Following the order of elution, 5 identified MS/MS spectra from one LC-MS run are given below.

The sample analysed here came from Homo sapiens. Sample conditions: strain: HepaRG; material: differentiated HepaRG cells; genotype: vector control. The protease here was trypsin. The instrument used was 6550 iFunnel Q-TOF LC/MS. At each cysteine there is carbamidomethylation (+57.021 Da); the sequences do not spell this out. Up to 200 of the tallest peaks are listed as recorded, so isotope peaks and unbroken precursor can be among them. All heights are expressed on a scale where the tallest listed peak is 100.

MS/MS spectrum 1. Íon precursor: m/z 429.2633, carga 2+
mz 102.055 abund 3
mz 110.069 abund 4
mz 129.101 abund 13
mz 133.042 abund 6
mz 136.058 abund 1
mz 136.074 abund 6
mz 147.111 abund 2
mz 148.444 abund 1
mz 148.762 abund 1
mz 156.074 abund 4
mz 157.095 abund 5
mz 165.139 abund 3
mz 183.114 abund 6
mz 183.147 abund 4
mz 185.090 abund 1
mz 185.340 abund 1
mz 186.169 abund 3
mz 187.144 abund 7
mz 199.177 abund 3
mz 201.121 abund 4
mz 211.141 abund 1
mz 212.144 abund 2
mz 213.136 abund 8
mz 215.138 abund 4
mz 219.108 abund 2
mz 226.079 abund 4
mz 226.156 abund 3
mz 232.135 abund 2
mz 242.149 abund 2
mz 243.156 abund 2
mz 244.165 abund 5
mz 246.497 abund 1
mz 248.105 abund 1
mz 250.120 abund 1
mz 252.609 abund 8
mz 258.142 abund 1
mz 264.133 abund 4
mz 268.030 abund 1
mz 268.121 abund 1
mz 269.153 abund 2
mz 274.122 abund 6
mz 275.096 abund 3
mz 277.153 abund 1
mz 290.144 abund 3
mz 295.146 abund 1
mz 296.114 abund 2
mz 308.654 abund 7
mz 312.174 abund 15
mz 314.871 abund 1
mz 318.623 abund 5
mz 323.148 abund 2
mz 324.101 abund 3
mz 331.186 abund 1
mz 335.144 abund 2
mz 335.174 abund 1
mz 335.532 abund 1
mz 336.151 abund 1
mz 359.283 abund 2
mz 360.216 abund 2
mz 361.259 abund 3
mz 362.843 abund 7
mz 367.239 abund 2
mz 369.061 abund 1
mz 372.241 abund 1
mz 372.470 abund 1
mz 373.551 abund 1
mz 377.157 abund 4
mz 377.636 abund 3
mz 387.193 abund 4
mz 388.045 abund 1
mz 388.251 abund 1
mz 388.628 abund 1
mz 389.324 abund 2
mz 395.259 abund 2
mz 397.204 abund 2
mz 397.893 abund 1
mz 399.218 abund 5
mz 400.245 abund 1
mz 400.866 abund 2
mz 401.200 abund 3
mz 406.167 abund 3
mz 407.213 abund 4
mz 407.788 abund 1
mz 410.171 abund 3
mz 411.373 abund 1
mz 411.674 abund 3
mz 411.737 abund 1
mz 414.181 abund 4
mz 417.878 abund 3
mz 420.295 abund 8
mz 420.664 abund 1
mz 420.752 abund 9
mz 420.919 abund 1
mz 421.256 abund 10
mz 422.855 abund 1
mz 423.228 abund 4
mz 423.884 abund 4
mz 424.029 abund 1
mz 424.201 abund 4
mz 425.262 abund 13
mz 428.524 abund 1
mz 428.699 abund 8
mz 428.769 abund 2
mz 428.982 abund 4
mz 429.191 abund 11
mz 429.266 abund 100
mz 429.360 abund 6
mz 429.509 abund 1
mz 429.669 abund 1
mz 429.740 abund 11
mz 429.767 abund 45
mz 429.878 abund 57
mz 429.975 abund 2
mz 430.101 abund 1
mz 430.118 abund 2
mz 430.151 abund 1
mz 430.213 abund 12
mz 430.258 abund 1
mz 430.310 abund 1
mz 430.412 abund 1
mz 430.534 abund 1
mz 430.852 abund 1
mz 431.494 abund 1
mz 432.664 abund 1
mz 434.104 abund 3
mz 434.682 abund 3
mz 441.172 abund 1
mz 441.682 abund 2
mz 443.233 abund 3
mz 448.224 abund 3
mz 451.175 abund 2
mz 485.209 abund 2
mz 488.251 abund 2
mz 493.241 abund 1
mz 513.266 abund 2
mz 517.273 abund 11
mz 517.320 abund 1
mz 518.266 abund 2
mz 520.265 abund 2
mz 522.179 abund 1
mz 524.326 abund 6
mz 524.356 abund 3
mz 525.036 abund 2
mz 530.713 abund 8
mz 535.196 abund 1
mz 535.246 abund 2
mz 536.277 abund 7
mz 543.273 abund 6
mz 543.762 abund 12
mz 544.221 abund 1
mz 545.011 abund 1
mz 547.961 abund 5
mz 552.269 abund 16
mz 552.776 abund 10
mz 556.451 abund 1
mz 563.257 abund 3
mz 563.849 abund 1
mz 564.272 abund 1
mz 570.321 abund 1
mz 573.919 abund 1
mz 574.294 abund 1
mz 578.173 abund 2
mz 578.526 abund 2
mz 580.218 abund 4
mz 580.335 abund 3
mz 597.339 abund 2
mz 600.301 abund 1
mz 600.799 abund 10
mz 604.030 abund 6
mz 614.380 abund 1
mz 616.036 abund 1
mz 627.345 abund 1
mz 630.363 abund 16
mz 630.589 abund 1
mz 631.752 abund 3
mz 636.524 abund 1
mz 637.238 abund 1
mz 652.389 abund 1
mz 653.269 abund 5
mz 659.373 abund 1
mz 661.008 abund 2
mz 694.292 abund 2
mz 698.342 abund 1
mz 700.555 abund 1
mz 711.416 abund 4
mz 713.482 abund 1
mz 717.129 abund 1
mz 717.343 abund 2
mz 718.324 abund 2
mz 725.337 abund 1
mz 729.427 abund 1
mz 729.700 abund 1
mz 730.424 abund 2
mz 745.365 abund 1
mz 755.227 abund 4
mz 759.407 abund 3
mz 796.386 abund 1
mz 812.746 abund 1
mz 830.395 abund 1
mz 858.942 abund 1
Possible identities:
1. KVICIPK: fairly high, 85%
2. something else: very low, 15%
Annotated peaks: 129.10 is y1-18, 133.04 is C(cam) immonium, 147.11 is y1, 211.14 is b2-17, 244.17 is y2, 420.75 is p-17^2, 429.27 is p^2, 517.27 is y4, 597.34 is b5-17, 630.36 is y5, 711.42 is b6, 729.43 is y6

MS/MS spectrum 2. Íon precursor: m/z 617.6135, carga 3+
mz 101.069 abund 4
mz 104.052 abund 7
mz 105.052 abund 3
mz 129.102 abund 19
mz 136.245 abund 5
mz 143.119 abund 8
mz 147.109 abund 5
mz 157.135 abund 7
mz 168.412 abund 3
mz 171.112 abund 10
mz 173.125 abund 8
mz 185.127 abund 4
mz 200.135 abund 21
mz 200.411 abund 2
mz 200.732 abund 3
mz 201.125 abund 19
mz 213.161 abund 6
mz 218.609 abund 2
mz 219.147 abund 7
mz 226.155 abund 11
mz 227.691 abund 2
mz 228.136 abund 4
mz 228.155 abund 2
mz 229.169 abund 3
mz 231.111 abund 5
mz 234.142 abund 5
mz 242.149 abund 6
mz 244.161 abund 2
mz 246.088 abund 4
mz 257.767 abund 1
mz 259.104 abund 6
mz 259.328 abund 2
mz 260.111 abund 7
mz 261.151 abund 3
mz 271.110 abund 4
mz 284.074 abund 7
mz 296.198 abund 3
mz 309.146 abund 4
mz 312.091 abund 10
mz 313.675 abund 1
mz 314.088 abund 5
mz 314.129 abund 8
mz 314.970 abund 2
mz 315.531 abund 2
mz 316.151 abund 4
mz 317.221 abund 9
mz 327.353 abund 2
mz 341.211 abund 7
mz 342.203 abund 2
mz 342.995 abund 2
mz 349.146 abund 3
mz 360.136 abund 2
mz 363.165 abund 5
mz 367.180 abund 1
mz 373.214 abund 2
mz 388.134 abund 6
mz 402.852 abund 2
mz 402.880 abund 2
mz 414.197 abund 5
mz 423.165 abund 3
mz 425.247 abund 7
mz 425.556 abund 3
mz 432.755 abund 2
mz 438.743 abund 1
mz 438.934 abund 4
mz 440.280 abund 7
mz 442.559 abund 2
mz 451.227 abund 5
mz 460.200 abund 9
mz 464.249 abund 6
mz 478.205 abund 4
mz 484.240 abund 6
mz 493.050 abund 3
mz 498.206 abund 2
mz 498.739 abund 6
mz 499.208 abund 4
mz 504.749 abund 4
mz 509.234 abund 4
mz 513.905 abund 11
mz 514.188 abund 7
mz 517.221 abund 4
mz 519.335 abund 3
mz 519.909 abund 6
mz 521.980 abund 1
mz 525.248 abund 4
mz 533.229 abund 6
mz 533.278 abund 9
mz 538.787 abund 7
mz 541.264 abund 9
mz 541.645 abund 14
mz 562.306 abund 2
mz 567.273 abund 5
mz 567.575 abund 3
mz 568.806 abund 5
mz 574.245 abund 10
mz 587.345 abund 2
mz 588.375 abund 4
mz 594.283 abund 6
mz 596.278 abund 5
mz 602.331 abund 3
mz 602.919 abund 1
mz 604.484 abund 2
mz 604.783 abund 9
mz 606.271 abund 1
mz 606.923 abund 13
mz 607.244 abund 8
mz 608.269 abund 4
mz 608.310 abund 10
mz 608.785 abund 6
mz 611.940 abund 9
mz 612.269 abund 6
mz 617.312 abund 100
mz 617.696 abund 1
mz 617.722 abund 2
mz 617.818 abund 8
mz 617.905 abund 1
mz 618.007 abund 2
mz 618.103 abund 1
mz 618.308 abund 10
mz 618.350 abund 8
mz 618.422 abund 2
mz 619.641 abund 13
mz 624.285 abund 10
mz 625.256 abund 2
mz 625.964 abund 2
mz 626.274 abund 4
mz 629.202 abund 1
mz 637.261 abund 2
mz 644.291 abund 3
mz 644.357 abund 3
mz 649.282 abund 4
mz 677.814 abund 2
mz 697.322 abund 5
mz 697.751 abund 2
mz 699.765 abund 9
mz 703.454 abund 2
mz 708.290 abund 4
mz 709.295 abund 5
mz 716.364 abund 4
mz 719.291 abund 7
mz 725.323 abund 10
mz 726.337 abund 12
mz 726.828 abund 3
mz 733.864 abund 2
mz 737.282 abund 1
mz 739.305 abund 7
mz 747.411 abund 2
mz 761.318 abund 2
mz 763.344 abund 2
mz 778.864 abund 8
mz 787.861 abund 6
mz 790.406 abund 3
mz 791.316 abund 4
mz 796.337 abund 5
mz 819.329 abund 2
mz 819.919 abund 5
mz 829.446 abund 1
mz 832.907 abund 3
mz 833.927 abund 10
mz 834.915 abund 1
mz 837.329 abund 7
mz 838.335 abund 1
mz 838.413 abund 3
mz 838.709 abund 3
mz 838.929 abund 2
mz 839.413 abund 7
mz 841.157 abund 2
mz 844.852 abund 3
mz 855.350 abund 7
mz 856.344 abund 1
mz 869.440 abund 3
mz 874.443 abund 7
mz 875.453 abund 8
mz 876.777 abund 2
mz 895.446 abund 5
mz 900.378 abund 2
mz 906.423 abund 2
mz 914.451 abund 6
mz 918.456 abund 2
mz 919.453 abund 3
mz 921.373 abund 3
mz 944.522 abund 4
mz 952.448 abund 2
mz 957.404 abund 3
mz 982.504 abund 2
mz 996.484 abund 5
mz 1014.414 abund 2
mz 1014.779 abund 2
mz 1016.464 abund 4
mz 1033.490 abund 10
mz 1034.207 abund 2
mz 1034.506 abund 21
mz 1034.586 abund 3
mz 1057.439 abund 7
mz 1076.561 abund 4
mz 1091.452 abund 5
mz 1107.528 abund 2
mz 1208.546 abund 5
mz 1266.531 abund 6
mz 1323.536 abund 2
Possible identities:
1. EFYGQTETGLTCMVSK: fairly high, 90%
Annotated peaks: 101.07 is Q immonium, 104.05 is M immonium, 129.10 is y1-18, 147.11 is y1, 234.14 is y2, 259.10 is b2-18, 363.17 is y6^2, 464.25 is y4, 498.74 is y9^2, 604.78 is y11-18^2, 606.27 is y5-18, 607.24 is b5-18, 611.94 is p-17^3, 612.27 is p-17^3 M+1, 624.29 is y5, 625.26 is b5, 677.81 is y12^2, 697.32 is y13-18^2, 708.29 is b6-18, 709.30 is b6-17, 725.32 is y6, 778.86 is y14-18^2, 787.86 is y14^2, 837.33 is b7-18, 838.34 is b7-18 M+1, 838.41 is y7, 855.35 is b7, 895.45 is y8, 996.48 is y9, 1107.53 is y10-18, 1208.55 is y11-18

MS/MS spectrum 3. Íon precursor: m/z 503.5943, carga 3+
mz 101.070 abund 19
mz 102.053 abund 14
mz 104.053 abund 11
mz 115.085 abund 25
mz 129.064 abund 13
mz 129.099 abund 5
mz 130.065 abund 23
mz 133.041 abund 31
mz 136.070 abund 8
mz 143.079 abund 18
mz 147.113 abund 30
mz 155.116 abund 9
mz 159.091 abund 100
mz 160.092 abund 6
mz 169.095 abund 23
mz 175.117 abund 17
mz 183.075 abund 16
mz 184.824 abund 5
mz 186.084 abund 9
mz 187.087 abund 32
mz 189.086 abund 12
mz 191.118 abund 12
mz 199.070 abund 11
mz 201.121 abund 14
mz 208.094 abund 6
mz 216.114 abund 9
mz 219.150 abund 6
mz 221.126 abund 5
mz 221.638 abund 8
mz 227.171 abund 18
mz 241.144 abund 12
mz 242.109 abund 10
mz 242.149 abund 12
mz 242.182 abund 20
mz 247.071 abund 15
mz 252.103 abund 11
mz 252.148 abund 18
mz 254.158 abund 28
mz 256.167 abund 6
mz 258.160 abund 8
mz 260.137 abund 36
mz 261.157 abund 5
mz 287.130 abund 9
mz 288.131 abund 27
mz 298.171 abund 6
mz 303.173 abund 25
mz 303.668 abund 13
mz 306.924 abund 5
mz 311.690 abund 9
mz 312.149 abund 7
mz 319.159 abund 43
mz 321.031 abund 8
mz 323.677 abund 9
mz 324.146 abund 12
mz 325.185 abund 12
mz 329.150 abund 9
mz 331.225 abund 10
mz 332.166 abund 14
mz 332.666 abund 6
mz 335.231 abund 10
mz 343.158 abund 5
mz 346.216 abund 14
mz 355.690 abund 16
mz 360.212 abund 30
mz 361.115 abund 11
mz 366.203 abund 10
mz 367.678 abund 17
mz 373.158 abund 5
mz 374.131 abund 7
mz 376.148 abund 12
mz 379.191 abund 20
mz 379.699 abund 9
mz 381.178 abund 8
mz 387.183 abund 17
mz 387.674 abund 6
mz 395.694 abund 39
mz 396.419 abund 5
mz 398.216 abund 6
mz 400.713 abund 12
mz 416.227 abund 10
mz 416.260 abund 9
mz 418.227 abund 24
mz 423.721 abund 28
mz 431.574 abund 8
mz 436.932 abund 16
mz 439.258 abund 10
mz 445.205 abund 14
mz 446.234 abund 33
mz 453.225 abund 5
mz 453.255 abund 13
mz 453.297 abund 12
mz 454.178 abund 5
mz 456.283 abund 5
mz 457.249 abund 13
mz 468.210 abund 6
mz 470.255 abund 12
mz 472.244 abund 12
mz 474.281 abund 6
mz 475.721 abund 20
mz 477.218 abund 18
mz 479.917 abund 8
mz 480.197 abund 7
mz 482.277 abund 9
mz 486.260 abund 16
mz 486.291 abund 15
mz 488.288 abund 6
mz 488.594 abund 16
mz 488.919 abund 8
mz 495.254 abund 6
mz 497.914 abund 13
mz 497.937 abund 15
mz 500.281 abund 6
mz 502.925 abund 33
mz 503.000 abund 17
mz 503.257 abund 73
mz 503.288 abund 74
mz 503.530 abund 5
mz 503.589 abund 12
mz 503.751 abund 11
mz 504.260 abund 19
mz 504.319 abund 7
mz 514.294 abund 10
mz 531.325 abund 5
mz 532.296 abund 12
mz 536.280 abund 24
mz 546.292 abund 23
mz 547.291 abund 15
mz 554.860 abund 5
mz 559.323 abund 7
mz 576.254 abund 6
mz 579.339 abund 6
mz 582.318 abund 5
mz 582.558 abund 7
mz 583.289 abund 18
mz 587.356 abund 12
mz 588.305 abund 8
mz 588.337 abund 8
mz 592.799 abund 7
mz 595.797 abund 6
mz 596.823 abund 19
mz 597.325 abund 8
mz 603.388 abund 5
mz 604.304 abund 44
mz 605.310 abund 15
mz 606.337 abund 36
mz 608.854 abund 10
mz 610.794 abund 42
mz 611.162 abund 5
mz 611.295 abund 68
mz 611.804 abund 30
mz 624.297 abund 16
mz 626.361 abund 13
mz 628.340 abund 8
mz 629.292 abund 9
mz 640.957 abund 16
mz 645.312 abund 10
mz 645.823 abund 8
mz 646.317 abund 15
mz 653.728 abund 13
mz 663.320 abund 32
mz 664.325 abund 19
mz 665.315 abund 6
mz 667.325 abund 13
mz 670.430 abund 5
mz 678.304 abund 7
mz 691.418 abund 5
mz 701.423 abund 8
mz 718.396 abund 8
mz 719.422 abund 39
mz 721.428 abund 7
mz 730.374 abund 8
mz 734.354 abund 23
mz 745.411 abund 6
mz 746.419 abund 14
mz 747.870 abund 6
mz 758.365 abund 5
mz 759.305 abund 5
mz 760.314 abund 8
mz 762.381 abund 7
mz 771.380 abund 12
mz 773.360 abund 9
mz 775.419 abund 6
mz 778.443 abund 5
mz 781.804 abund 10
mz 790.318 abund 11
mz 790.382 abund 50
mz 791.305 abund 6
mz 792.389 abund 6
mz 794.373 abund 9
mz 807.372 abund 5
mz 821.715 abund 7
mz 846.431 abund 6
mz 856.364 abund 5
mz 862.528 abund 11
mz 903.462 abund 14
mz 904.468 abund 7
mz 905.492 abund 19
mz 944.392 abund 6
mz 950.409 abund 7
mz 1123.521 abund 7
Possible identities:
1. FANILSEACSLQR: fairly high, 90%
Annotated peaks: 101.07 is Q immonium, 102.05 is E immonium, 133.04 is C(cam) immonium, 175.12 is y1, 191.12 is a2, 252.15 is y4^2, 303.17 is y2, 332.17 is y5^2, 332.67 is y5^2 M+1, 367.68 is y6^2, 416.26 is y3, 446.23 is b4, 475.72 is y8^2, 486.26 is y4-17, 497.91 is p-17^3, 531.33 is a5, 559.32 is b5, 628.34 is b6-18, 645.31 is y5-18, 645.82 is y11^2, 663.32 is y5, 664.33 is y5 M+1, 734.35 is y6, 758.37 is b7-17, 846.43 is b8, 950.41 is y8

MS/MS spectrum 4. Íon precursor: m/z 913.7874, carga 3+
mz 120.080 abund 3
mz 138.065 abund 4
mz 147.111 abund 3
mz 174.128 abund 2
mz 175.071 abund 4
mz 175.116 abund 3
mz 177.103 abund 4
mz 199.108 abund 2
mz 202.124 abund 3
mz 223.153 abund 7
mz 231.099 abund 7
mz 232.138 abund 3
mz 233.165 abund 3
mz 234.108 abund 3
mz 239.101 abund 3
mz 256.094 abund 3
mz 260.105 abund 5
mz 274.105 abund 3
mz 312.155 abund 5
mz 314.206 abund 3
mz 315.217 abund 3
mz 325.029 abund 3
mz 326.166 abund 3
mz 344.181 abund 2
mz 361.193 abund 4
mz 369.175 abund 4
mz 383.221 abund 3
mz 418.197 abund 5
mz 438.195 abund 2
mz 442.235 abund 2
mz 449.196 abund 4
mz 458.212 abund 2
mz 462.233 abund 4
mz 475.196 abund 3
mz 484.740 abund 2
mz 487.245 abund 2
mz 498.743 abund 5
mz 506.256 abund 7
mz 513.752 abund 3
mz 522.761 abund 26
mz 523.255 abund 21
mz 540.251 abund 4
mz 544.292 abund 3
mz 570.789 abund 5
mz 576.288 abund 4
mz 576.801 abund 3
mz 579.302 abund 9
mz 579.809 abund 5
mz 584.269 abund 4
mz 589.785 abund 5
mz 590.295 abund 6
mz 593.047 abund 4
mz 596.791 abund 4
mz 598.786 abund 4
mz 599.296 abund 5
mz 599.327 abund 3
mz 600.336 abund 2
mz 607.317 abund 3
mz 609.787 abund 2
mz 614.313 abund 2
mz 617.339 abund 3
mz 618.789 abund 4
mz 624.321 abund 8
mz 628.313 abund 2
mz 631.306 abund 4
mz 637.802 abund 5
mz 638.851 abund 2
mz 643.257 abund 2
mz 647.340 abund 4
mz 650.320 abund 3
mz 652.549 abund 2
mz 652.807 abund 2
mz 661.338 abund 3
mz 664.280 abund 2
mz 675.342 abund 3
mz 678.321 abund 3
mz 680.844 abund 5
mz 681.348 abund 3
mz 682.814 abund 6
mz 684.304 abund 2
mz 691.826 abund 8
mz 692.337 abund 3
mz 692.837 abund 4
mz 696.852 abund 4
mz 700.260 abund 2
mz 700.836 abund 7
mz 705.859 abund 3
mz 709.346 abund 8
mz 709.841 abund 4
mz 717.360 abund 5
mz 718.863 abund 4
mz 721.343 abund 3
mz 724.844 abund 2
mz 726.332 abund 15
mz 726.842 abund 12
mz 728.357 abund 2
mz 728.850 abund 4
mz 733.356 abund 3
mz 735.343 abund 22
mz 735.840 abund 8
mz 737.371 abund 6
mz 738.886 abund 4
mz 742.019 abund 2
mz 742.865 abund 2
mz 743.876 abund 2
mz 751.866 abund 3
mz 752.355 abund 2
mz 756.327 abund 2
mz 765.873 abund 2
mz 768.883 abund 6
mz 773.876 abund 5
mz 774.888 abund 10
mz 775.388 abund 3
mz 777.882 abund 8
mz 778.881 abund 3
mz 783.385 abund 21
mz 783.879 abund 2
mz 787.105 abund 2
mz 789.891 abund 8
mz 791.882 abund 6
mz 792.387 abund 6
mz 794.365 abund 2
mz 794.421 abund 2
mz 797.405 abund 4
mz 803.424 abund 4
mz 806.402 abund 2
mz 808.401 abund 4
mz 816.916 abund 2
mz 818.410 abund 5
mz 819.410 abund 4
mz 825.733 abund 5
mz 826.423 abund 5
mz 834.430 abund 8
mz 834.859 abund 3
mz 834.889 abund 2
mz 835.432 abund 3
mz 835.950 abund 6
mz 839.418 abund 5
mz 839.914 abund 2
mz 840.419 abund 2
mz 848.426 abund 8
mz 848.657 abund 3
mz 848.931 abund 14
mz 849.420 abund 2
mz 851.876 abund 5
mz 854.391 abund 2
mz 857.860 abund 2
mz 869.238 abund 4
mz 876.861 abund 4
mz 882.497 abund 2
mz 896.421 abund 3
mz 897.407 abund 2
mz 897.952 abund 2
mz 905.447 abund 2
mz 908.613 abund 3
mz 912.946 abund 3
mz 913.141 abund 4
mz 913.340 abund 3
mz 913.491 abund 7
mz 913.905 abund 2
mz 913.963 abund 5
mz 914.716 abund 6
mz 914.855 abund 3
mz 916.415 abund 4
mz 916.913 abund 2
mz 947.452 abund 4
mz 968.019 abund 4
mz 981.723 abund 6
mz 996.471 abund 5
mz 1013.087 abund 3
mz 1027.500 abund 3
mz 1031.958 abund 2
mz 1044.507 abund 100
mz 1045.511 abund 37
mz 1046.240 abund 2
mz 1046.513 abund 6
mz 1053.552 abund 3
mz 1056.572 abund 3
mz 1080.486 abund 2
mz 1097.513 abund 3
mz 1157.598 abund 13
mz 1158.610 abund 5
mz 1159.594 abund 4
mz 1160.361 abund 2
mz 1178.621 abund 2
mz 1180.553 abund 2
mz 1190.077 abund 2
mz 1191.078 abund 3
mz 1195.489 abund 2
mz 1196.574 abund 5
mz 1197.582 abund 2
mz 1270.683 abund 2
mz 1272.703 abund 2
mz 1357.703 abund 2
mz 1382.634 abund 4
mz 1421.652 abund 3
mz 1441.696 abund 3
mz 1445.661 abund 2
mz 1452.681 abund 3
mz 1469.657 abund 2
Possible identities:
1. FPHLQNCVTVGESLLPETLENWR: high, 99%
Annotated peaks: 120.08 is F immonium, 175.12 is y1, 231.10 is internal ET, 260.11 is internal CV, 314.21 is internal SLL, 344.18 is internal ETL, 361.19 is y2, 449.20 is b7^2, 458.21 is y3-17, 475.20 is internal NCVT, 498.74 is b8^2, 513.75 is y8-18^2, 522.76 is y8^2, 540.25 is b9-18^2, 570.79 is y9-17^2, 579.30 is y9^2, 579.81 is y9^2 M+1, 589.79 is b10-18^2, 590.30 is b10-17^2, 598.79 is b10^2, 618.79 is b11-17^2, 682.81 is b12-18^2, 691.83 is b12^2, 717.36 is y5, 726.33 is b13-18^2, 735.34 is b13^2, 735.84 is b13^2 M+1, 737.37 is b6, 743.88 is y12^2, 783.39 is b14-17^2, 791.88 is b14^2, 792.39 is b14^2 M+1, 818.41 is y6, 819.41 is y6 M+1, 839.42 is b15-18^2, 839.91 is b15-18^2 M+1, 840.42 is b15-18^2 M+2, 848.43 is b15^2, 848.93 is b15^2 M+1, 897.41 is b7, 947.45 is y7, 996.47 is b8, 1027.50 is y8-17, 1044.51 is y8, 1045.51 is y8 M+1, 1046.51 is y8 M+2, 1080.49 is b9-17, 1097.51 is b9, 1157.60 is y9, 1158.61 is y9 M+1, 1190.08 is b21^2, 1196.57 is b10, 1197.58 is b10 M+1, 1270.68 is y10, 1357.70 is y11, 1382.63 is b12, 1469.66 is b13

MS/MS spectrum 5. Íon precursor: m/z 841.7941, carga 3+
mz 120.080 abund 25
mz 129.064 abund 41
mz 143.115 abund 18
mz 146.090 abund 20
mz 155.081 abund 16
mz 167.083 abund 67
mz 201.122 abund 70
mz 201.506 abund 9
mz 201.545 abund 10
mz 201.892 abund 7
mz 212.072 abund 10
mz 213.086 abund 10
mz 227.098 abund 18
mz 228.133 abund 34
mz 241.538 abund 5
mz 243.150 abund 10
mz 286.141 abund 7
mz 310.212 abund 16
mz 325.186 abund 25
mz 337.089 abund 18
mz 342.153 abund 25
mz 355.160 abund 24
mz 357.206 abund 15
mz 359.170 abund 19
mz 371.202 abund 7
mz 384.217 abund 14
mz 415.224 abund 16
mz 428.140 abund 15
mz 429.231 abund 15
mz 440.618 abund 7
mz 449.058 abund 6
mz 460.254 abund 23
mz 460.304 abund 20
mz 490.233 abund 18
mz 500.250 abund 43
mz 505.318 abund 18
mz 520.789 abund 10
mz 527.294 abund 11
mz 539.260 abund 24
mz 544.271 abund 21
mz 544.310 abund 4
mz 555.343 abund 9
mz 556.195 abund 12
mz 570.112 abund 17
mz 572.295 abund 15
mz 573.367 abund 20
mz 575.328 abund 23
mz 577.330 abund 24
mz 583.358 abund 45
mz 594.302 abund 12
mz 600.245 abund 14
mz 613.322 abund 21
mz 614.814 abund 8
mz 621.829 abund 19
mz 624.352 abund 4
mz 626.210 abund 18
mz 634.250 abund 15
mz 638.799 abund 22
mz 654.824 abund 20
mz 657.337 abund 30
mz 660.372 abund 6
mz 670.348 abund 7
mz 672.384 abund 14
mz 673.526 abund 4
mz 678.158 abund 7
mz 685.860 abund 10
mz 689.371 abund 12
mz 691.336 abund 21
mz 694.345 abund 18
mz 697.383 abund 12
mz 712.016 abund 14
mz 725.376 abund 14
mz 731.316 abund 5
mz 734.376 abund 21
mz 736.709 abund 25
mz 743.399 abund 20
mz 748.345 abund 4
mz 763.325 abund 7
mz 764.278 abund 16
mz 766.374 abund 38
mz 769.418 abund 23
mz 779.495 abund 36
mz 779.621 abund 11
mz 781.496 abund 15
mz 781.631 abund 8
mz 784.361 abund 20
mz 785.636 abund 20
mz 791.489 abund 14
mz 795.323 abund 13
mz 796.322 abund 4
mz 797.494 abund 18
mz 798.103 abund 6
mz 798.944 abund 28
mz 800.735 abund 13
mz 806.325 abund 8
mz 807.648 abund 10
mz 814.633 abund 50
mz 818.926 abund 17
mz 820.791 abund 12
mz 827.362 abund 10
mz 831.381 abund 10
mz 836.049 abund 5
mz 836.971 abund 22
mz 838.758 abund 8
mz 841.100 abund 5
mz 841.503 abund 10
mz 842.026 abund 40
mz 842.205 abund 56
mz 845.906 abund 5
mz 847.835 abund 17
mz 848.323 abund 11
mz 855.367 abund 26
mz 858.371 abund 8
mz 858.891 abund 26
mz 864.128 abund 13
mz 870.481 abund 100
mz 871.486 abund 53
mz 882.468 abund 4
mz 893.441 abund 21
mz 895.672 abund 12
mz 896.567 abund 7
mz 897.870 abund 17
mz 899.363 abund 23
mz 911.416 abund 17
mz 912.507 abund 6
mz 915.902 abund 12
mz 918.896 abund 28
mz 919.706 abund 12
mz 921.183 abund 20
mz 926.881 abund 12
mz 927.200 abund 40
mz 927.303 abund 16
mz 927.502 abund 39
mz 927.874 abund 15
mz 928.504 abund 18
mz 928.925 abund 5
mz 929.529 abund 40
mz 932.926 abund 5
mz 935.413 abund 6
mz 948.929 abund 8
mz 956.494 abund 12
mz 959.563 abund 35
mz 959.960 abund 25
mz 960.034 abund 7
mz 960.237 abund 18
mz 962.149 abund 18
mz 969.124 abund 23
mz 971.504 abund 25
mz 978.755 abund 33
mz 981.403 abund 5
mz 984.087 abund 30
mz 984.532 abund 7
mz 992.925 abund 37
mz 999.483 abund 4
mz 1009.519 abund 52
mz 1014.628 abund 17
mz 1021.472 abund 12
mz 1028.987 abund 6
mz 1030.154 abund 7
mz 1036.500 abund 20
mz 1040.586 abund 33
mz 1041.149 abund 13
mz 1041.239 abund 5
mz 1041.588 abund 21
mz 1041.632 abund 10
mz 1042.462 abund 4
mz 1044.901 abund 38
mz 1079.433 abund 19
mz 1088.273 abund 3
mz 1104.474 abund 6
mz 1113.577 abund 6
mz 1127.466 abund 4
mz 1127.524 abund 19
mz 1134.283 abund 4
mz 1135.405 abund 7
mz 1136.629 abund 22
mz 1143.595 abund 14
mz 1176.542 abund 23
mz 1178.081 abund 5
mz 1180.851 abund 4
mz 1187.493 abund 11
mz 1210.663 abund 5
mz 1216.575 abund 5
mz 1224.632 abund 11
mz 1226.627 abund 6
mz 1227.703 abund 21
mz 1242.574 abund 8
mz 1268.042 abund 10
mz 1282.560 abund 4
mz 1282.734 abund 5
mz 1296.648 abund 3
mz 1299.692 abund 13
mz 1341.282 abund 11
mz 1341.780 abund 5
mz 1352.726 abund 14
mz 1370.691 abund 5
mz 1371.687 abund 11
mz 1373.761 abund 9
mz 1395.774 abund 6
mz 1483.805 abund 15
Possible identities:
1. EAGLFGLVNNAGVAGIIGPTPWLTR: fairly high, 90%
Annotated peaks: 120.08 is F immonium, 500.25 is b5-18, 520.79 is y9^2, 575.33 is y4, 577.33 is y10^2, 670.35 is b7-18, 672.38 is y5, 769.42 is b8-18, 870.48 is y7, 871.49 is y7 M+1, 927.50 is y8, 928.50 is y8 M+1, 1040.59 is y9, 1041.59 is y9 M+1, 1136.63 is y10-17, 1224.63 is b13-18, 1296.65 is b14-17, 1370.69 is b15, 1483.81 is b16